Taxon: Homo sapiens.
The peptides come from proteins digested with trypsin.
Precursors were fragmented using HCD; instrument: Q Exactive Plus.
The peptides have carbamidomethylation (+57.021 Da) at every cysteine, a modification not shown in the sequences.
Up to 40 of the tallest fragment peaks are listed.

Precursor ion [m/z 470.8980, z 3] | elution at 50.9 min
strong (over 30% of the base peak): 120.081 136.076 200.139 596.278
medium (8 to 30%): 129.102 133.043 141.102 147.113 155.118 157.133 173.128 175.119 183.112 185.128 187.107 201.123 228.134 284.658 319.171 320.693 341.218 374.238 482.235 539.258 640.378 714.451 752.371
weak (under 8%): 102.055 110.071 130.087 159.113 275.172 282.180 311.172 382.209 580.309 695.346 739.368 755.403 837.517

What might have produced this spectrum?
VSLAGACGVGGYGSR, almost certain

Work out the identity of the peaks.
- imm(C(cam)), 133.043
- imm(Y), 136.076
- a2, 159.113
- y1, 175.119
- b2, 187.107
- b3-H2O, 282.180
- y3, 319.171
- y4, 482.235
- y5, 539.258
- y6, 596.278
- y7, 695.346
- y8, 752.371

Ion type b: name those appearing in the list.
b2.

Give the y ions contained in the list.
y1, y3, y4, y5, y6, y7 and y8.